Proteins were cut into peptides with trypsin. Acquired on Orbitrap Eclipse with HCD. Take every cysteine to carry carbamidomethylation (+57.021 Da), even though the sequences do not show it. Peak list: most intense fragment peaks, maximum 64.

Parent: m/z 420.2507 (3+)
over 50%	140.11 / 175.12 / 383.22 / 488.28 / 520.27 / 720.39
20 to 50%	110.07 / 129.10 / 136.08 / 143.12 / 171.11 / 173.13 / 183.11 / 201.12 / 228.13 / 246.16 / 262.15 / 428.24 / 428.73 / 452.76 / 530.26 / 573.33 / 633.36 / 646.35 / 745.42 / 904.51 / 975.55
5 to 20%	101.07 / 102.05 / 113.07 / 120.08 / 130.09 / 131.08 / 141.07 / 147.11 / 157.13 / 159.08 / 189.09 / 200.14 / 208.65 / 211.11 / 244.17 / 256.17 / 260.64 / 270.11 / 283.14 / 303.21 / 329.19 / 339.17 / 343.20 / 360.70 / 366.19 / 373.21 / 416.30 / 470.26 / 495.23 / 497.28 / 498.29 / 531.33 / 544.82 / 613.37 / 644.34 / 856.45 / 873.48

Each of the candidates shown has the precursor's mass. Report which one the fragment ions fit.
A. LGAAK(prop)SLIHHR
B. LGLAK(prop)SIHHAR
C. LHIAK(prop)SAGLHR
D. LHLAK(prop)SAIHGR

B
A count of matched b and y ions gives 4 for A, 15 for B, 2 for C and 2 for D.

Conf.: 90%
Explained peaks: 720.39 (y6), 175.12 (y1), 383.22 (y3), 488.28 (y8^2), 520.27 (y4), 143.12 (a2), 452.76 (y7^2), 573.33 (y10^2), 183.11 (internal SI-H2O), 171.11 (b2), 904.51 (y7), 975.55 (y8), 633.36 (y5), 201.12 (internal SI), 173.13 (internal SI-CO), 246.16 (y2), 110.07 (imm(H)), 256.17 (internal AK(prop)), 544.82 (y9^2), 360.70 (y6^2), 260.64 (y4^2), 343.20 (internal AK(prop)S), 366.19 (y3-NH3)